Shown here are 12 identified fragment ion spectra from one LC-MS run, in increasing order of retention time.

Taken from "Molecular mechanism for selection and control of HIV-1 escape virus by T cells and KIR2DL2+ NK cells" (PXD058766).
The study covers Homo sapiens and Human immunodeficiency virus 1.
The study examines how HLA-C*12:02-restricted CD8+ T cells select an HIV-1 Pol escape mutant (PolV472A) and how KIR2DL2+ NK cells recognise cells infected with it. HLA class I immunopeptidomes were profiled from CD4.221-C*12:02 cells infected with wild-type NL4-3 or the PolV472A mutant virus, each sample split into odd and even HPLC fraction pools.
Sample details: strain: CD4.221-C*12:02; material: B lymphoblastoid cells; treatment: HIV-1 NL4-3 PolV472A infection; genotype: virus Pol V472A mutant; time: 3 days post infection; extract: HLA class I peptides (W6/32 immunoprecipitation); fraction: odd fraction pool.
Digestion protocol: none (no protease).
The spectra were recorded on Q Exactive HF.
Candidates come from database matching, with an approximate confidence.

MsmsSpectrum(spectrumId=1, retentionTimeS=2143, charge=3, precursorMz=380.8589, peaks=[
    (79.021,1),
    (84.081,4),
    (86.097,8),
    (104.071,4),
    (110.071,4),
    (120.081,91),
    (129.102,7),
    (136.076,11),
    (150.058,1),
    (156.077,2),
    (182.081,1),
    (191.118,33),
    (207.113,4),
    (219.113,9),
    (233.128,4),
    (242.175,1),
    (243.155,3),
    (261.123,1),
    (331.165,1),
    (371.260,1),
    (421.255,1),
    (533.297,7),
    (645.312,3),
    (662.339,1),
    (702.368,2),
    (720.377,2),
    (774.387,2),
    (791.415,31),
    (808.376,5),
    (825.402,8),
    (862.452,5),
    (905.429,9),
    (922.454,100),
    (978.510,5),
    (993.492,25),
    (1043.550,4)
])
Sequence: FAPYERRAM
Probability: 0.99
Precursor error: +0.2 ppm; Protein match: Large ribosomal subunit protein eL36 (RPL36, Q9Y3U8)
Peak assignments: y7 (922.454), imm F (120.081), a2 (191.118), y8 (993.492), imm Y (136.076), y7-NH3 (905.429), b2 (219.113), y6 (825.402), y4 (533.297), y6-NH3 (808.376), internal-PY-CO (233.128), y5-NH3 (645.312), internal-PYERR (702.368), internal-PY (261.123), y1 (150.058), y5 (662.339)

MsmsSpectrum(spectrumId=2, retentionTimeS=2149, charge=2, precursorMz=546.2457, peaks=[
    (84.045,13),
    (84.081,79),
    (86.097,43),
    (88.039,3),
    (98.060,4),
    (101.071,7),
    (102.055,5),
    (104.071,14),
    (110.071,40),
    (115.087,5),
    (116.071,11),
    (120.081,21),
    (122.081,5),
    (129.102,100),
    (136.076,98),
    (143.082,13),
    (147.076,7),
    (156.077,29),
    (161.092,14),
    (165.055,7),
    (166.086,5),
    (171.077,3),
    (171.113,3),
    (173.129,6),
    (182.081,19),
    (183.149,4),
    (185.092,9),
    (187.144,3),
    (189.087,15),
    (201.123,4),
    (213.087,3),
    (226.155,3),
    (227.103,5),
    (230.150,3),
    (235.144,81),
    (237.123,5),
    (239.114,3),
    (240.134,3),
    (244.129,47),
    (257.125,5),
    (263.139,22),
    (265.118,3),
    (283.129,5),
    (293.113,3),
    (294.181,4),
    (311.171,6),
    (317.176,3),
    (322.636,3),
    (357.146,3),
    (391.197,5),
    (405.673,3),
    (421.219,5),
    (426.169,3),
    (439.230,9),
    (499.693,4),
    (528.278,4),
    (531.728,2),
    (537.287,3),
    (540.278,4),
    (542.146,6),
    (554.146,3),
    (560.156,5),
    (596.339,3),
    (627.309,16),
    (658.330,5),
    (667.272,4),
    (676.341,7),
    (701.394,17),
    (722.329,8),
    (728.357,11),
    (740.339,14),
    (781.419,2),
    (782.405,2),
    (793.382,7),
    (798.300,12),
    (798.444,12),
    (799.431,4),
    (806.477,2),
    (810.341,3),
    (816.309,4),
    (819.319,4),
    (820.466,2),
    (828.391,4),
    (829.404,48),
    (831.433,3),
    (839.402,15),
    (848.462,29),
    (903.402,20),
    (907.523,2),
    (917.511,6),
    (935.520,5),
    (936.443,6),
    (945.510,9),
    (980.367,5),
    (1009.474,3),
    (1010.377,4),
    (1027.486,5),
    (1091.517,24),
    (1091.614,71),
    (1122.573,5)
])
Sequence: STYGRTPM[Oxidation]Y
Probability: 0.95
Precursor error: +1.4 ppm; Protein match: Transcription elongation factor SPT5 (SUPT5H, O00267)
Peak assignments: imm Y (136.076), y7 (903.402), y1 (182.081), b2 (189.087), y7-CH4SO (839.402), a2 (161.092), y6 (740.339), y6-H2O (722.329), y6-CH4SO (676.341), y3 (426.169), b2-H2O (171.077), y2-CH4SO (265.118)
Another precursor seems to contribute: YVTTSTRTY (2+, m/z 546.27): b2 (263.139), y2 (283.129), y3 (439.230), y4 (540.278), y5 (627.309), y6 (728.357), y7 (829.404)

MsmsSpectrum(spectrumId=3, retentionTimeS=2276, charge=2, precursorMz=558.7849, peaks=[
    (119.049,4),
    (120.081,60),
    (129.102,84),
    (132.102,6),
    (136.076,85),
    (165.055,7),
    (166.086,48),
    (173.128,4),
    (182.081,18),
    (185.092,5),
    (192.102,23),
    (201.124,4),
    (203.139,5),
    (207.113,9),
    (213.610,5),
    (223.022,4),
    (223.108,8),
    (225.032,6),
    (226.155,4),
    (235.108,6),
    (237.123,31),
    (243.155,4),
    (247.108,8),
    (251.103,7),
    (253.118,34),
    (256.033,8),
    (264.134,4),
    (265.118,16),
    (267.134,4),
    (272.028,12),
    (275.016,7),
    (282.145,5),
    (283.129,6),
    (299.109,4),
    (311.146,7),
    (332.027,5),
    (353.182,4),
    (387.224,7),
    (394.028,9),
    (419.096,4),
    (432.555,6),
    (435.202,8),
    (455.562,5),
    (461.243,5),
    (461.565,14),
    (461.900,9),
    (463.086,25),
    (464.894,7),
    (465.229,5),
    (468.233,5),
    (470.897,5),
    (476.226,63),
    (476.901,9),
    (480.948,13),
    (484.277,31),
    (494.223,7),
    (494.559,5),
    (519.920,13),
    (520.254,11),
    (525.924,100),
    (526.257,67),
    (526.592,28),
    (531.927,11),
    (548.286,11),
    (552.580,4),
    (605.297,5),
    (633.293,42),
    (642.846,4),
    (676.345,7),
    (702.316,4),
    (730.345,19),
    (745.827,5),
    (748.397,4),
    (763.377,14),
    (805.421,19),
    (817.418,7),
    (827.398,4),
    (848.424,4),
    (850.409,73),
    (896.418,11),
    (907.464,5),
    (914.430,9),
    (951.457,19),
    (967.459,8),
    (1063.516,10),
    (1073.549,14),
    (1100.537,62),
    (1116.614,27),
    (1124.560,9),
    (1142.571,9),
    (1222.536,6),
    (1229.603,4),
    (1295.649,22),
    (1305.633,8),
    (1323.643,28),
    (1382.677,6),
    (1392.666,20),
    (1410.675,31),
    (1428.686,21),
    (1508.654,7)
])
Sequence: HLHNMPPSAL
Probability: 0.90
Precursor error: +0.6 ppm; Protein match: Myocyte-specific enhancer factor 2C (MEF2C, Q06413)
Peak assignments: b5 (633.293), y5 (484.277), b6 (730.345), b8-H2O (896.418), b8 (914.430), b9-H2O (967.459), y4 (387.224), y1 (132.102), a5 (605.297), y2 (203.139), b7 (827.398)

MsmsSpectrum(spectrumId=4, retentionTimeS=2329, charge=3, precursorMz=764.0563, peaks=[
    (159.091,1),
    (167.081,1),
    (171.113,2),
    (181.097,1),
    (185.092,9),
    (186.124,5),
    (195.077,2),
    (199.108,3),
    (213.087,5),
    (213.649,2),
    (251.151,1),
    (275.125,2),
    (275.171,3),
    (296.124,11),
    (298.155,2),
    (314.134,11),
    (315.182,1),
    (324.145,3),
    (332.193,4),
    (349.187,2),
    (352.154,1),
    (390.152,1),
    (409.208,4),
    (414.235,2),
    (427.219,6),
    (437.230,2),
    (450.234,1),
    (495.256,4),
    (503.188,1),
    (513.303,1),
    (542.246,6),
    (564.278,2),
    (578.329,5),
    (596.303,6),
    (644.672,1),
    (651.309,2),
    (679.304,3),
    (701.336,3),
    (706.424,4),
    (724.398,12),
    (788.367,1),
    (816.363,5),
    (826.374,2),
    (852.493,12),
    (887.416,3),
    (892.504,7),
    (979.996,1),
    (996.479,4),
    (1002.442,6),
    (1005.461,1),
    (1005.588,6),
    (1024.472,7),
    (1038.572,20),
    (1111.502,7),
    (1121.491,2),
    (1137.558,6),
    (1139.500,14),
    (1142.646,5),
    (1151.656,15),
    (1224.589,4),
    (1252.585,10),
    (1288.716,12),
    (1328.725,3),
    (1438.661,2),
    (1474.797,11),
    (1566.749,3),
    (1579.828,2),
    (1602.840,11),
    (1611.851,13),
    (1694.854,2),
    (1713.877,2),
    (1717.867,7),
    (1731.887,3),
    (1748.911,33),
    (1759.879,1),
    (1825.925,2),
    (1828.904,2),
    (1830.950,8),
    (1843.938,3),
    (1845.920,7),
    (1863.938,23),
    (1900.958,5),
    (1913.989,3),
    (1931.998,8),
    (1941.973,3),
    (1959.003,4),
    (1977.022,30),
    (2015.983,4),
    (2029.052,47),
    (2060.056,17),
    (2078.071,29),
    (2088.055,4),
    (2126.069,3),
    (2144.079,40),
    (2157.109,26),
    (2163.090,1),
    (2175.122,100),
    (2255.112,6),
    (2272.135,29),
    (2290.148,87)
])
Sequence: DPTLDHHWHLWKKTYGKQ
Probability: 0.99
Precursor error: +1.2 ppm; Protein match: Cathepsin S (CTSS, P25774)
Peak assignments: y17 (2175.122), prec (2290.148), b17 (2144.079), y13 (1748.911), y15 (1977.022), y16 (2078.071), y17-H2O (2157.109), y14 (1863.938), y8 (1038.572), y16-H2O (2060.056), y9 (1151.656), b9 (1139.500), y12 (1611.851), y7 (852.493), y10 (1288.716), y6 (724.398), b3-H2O (296.124), y11 (1474.797), b3 (314.134), b10 (1252.585), a2 (185.092), a9 (1111.502), y14-H2O (1845.920), b5 (542.246), y5 (596.303), b4 (427.219), b8 (1002.442), b2 (213.087), internal-GK (186.124), b7 (816.363), b4-H2O (409.208), a10 (1224.589), y3 (332.193), b16 (2015.983), y4 (495.256), b6 (679.304), b17-H2O (2126.069), y13-NH3 (1731.887), y2 (275.171), b12 (1566.749), internal-PTLDHH (701.336), internal-HW (324.145), internal-PT (199.108), b13 (1694.854), internal-HH (275.125), b9-H2O (1121.491), internal-PTLDH (564.278), a6 (651.309), internal-PT-CO (171.113), b11 (1438.661), internal-YGK (349.187), internal-WHL (437.230), b2-H2O (195.077), a7 (788.367), internal-WK (315.182), imm W (159.091), internal-HL (251.151), internal-PT-H2O (181.097), internal-DHH (390.152), internal-KTYG (450.234)

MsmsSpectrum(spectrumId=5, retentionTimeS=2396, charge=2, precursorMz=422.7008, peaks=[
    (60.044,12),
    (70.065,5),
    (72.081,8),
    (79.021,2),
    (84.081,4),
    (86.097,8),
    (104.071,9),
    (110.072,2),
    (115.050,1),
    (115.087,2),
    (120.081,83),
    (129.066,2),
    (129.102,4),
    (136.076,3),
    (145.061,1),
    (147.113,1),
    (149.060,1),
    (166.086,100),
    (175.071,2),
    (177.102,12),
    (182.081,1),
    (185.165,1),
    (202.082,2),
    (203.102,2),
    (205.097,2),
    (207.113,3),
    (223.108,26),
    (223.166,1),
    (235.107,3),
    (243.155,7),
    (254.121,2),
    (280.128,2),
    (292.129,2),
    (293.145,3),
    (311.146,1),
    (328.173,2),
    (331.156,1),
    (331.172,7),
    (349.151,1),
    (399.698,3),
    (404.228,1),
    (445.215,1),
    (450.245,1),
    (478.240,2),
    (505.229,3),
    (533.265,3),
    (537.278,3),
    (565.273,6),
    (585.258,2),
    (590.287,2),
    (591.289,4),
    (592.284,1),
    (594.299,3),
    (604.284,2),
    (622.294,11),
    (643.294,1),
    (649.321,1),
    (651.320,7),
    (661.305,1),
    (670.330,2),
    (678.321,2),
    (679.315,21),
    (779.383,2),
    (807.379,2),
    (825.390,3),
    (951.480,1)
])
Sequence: SSRFSGGF
Probability: 0.99
Precursor error: -0.6 ppm; Protein match: ATP-dependent RNA helicase DDX3X (DDX3X, O00571)
Peak assignments: y1 (166.086), imm F (120.081), y2 (223.108), b7 (679.315), a1 (60.044), b6 (622.294), a7 (651.320), b3 (331.172), b5 (565.273), a6 (594.299), internal-FS-CO (207.113), a5 (537.278), internal-FS (235.107), y6 (670.330), b6-H2O (604.284), y3 (280.128), internal-FSG (292.129), b4 (478.240), b2 (175.071), internal-SGG (202.082), y2-H2O (205.097), internal-GG (115.050), a4 (450.245), y4-H2O (349.151), internal-SG (145.061), b7-H2O (661.305), b7-H2O++ (331.156)

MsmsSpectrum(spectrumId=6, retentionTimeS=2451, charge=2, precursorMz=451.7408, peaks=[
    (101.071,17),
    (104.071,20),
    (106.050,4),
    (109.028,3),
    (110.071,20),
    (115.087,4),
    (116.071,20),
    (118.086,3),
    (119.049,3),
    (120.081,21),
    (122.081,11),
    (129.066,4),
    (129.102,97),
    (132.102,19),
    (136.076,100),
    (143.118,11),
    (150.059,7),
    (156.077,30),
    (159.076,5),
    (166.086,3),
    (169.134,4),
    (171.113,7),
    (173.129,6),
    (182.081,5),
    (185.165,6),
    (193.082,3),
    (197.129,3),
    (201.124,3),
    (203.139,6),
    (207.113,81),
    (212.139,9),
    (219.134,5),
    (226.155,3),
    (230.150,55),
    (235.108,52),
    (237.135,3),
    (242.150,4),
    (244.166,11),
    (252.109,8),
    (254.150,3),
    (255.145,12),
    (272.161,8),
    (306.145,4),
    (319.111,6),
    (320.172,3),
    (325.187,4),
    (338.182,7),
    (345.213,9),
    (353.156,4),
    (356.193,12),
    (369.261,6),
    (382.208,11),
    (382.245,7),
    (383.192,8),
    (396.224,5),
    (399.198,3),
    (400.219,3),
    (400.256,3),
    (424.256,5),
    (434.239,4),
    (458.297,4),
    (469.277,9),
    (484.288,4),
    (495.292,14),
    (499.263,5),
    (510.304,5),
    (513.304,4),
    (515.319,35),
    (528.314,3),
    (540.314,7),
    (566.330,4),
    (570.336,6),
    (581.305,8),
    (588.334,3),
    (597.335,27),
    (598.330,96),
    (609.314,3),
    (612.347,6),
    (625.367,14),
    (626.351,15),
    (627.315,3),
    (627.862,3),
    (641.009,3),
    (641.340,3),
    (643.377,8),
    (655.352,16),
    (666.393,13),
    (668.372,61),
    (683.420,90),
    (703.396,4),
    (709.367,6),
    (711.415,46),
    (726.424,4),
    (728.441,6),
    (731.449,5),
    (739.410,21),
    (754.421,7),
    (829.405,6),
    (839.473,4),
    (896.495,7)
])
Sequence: YAAGALTVH
Probability: 0.99
Precursor error: +1.4 ppm; Protein match: Protein MEMO1 (MEMO1, Q9Y316)
Peak assignments: imm Y (136.076), a2 (207.113), y7 (668.372), b2 (235.108), y1 (156.077), y6 (597.335), y8 (739.410), imm H (110.071), y2 (255.145), y3 (356.193), y4 (469.277), y3-H2O (338.182), y5 (540.314), internal-GAL (242.150), b3 (306.145), y2-H2O (237.135)
Another precursor seems to contribute: VLRDNIQGITKP (3+, m/z 451.93): y1 (116.071), y2 (244.166), y3 (345.213), b3 (369.261), y4 (458.297), b4 (484.288), y5 (515.319), b5 (598.330), y6 (643.377), b6 (711.415), b7 (839.473), b8 (896.495)

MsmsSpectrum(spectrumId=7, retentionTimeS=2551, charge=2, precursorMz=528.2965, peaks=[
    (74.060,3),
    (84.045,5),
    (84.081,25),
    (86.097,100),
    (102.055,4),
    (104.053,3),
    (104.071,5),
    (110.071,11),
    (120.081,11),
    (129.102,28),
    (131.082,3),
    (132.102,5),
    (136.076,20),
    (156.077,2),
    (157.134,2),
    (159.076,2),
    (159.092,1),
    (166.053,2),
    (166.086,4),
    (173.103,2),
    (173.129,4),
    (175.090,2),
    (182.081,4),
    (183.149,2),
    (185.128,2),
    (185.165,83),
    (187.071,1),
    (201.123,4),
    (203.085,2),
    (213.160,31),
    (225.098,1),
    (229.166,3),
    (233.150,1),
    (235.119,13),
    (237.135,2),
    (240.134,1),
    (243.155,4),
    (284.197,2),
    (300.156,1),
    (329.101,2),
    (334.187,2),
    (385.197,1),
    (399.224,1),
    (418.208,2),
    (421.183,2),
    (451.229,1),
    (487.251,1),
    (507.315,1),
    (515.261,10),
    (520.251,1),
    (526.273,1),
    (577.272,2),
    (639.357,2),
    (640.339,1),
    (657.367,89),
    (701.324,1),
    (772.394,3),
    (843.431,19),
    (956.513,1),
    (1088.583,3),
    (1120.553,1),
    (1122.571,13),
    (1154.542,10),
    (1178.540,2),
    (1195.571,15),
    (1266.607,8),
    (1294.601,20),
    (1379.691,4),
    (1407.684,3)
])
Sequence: VIADPRGNTL
Probability: 0.99
Precursor error: +1.3 ppm; Protein match: Endoplasmin (HSP90B1, P14625)
Peak assignments: imm L/I (86.097), y6 (657.367), a2 (185.165), b2 (213.160), y8 (843.431), y1 (132.102), y7 (772.394), imm T (74.060), y6-H2O (639.357), internal-IA (185.128), internal-IA-CO (157.134), internal-AD-CO (159.076), b3 (284.197), internal-AD (187.071), b4 (399.224), y2 (233.150), internal-IAD (300.156), internal-PRGNT (526.273), y6-NH3 (640.339), y9 (956.513)

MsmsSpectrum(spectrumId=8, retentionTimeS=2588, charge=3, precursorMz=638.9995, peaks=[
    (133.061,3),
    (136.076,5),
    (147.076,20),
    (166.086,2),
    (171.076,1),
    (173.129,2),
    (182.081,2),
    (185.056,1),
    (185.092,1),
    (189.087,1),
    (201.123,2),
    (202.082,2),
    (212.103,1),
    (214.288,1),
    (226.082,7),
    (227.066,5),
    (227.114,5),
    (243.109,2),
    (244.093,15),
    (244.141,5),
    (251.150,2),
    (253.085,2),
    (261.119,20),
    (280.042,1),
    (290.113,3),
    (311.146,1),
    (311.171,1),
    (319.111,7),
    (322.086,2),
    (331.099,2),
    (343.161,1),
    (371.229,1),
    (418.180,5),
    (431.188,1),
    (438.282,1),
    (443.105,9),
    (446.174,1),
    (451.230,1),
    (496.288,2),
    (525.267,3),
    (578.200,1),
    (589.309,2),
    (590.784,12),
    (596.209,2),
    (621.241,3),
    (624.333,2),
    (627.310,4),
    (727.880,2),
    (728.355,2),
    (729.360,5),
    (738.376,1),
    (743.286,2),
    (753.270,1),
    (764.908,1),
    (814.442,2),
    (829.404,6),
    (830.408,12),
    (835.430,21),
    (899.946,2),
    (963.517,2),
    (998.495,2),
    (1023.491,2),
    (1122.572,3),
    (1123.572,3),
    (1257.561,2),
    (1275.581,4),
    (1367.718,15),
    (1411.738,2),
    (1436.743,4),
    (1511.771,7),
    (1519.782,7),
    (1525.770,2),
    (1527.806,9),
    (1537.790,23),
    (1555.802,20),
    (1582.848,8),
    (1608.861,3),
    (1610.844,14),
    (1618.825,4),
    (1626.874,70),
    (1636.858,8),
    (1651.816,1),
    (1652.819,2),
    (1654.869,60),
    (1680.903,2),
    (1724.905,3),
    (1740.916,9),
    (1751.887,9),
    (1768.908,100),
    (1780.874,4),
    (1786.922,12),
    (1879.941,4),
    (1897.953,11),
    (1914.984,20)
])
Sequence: SRPTFFARKFESTVNQ
Probability: 0.99
Precursor error: +1.0 ppm; Protein match: Xylosyltransferase 2 (XYLT2, Q9H1B5)
Peak assignments: b15 (1768.908), a14 (1626.874), b14 (1654.869), b13-H2O (1537.790), b13 (1555.802), prec (1914.984), y1 (147.076), y2 (261.119), y2-NH3 (244.093), b11 (1367.718), b15-NH3 (1751.887), a13 (1527.806), a15 (1740.916), b14-H2O (1636.858), b2-NH3 (227.114), b2 (244.141), b12-H2O (1436.743), internal-TV-CO (173.129), b5 (589.309), y2-H2O (243.109), b12++ (727.880), b8 (963.517), internal-TV (201.123), internal-ST-H2O (171.076), y3-NH3 (343.161), internal-ST (189.087)

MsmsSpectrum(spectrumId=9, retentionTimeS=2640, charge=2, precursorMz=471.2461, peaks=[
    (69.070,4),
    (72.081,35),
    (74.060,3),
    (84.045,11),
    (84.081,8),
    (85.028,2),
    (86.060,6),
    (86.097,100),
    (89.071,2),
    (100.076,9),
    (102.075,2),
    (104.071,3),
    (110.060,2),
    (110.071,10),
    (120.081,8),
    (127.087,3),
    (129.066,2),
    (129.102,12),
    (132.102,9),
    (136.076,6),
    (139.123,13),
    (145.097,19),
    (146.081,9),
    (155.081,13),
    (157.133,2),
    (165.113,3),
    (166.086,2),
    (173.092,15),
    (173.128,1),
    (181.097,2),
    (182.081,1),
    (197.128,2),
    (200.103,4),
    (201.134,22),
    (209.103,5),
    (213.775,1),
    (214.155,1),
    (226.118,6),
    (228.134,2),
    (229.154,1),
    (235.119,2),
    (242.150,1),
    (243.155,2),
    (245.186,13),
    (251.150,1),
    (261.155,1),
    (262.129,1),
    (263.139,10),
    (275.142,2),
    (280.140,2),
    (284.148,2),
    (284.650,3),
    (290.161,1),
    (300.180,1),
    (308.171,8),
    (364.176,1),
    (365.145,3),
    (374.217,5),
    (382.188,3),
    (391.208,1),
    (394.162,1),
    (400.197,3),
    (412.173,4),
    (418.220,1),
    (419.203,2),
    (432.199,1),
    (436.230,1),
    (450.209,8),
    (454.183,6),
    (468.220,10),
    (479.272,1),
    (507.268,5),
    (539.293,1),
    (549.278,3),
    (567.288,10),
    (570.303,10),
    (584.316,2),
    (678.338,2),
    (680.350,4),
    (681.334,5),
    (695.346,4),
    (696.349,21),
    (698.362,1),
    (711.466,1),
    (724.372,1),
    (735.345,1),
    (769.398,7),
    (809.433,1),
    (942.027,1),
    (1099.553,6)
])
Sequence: ATAQGLHPF
Probability: 0.99
Precursor error: +1.0 ppm; Protein match: Homeobox protein MOX-2 (MEOX2, P50222)
Peak assignments: imm L/I (86.097), a2 (145.097), b2 (173.092), b2-H2O (155.081), imm Q-NH3 (84.045), y2 (263.139), y5 (570.303), imm H (110.071), imm F (120.081), internal-GLH (308.171), y7 (769.398), b3-H2O (226.118), y6-NH3 (681.334), y3 (400.197), imm T (74.060), y3-H2O (382.188), y1 (166.086), y6 (698.362), internal-QGLH (436.230)
Another precursor seems to contribute: HAASTVQIL (2+, m/z 470.27): y1 (132.102), b2 (209.103), y2 (245.186), b3 (280.140), b5 (468.220), b6 (567.288), b7 (695.346)

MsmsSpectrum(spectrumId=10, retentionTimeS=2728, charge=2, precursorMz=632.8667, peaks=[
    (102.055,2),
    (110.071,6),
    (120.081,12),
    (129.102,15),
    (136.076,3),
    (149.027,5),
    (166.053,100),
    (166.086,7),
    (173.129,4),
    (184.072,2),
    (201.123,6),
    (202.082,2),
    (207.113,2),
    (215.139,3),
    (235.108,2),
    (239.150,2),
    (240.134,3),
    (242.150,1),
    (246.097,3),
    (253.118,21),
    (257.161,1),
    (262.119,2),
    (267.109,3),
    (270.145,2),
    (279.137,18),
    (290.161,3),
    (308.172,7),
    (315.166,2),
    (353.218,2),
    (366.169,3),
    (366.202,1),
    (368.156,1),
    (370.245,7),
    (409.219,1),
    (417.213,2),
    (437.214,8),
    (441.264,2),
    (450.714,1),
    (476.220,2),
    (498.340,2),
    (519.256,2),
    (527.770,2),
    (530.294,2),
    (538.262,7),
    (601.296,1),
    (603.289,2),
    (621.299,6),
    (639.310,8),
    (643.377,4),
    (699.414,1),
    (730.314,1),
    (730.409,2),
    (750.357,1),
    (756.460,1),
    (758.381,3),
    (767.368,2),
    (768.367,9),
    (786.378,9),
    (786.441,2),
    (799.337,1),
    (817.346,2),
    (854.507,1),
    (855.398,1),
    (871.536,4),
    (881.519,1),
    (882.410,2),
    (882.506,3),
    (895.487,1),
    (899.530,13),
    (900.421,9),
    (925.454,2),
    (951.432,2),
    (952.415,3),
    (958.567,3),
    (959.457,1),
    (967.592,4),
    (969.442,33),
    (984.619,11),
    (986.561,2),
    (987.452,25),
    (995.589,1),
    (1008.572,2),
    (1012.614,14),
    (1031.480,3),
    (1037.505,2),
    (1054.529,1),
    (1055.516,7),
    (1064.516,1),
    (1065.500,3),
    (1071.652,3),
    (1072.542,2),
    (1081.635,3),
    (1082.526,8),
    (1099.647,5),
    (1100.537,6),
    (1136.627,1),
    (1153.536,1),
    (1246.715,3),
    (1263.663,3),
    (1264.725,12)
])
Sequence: KQIKNSSLLSF
Probability: 0.99
Precursor error: +0.1 ppm; Protein match: Uncharacterized protein KIAA1143 (KIAA1143, Q96AT1)
Peak assignments: y2 (253.118), b9 (1012.614), b8 (899.530), prec (1264.725), imm F (120.081), a9 (984.619), b3 (370.245), y1 (166.086), b10 (1099.647), a8 (871.536), b8-NH3 (882.506), a10 (1071.652), b10-H2O (1081.635), b2-NH3 (240.134), y9 (1008.572), b2-H2O (239.150), y2-H2O (235.108), b7 (786.441), b4 (498.340), b8-H2O++ (441.264), b3-NH3 (353.218), y8 (895.487), b9-NH3 (995.589), b2 (257.161), y3 (366.202), b8-H2O (881.519), b6 (699.414), y10 (1136.627)

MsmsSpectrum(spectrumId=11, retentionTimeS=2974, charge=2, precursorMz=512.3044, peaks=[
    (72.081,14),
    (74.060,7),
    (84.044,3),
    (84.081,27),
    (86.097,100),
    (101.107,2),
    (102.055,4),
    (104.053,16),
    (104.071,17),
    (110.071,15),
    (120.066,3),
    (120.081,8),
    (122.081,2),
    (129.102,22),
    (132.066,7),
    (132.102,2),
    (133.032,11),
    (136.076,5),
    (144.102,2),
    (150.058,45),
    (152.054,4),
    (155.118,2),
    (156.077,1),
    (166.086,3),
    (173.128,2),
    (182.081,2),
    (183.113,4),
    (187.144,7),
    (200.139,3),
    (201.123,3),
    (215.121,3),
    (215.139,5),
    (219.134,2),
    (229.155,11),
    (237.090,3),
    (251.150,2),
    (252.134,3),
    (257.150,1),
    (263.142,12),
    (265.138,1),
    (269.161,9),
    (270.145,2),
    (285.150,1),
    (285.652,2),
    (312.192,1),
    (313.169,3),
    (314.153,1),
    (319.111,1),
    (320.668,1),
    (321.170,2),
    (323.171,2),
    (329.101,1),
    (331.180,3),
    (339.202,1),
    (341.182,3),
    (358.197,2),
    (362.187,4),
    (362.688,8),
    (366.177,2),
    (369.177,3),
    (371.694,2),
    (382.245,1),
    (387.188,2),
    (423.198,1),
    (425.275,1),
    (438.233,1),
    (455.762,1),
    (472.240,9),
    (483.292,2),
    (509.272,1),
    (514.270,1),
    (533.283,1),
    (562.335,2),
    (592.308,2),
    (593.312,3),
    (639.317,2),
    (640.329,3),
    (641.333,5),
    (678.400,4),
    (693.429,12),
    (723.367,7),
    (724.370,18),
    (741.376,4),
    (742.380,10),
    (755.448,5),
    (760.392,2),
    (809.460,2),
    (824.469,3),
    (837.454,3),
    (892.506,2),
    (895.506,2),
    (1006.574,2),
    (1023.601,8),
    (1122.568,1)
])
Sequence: KAMPITLHL
Probability: 0.99
Precursor error: -0.4 ppm; Protein match: Transcription elongation factor A protein 2 (TCEA2, Q15560)
Peak assignments: imm L/I (86.097), imm K-NH3 (84.081), imm M (104.053), imm H (110.071), y6 (693.429), y2 (269.161), prec (1023.601), imm T (74.060), b7 (755.448), b2-NH3 (183.113), b3 (331.180), b3-H2O (313.169), y7 (824.469), b2 (200.139), y1 (132.102), b8 (892.506), a1 (101.107), internal-PITLH (562.335), y8 (895.506), y4 (483.292), y2-H2O (251.150), y3 (382.245), b3-NH3 (314.153), internal-PIT (312.192), internal-PITL (425.275)

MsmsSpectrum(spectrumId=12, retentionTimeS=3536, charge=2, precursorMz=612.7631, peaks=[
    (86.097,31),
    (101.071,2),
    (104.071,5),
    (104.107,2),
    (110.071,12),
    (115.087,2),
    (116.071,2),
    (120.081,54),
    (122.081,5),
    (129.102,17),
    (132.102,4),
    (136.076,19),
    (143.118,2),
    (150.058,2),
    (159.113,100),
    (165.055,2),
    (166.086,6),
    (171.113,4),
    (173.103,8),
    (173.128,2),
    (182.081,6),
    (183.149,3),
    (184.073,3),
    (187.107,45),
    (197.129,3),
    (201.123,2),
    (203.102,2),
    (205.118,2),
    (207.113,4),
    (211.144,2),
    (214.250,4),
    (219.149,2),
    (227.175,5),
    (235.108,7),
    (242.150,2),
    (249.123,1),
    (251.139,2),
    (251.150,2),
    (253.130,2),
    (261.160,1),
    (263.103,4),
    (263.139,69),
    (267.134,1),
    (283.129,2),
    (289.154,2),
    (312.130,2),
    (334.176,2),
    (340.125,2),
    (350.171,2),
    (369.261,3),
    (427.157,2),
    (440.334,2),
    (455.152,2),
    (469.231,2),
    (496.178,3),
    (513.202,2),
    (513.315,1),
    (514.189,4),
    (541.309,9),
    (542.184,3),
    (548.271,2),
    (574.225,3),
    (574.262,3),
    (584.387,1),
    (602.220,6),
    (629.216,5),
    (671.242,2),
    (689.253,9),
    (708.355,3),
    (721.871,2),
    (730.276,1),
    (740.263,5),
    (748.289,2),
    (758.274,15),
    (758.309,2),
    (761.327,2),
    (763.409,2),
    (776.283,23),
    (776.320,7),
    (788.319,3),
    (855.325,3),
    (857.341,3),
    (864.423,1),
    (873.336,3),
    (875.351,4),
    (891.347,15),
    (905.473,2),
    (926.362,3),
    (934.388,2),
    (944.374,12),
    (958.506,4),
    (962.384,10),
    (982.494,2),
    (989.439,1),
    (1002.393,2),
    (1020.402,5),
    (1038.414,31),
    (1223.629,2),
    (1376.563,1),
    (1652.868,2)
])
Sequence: SVFDSDHSSPF
Probability: 0.99
Precursor error: +1.8 ppm; Protein match: Son of sevenless homolog 1 (SOS1, Q07889)
Peak assignments: a2 (159.113), y2 (263.139), imm F (120.081), b2 (187.107), y9 (1038.414), y8 (891.347), b9-H2O (944.374), imm H (110.071), b9 (962.384), internal-FD-CO (235.108), y7 (776.320), y1 (166.086), y9-H2O (1020.402), internal-FD (263.103), b8 (875.351), b8-H2O (857.341), b7 (788.319), y8-H2O (873.336), y5 (574.262), b3 (334.176), y7-H2O (758.309), internal-DSDH (455.152), internal-SDHS (427.157), a9 (934.388), y3 (350.171), internal-HSS (312.130), internal-SDH (340.125)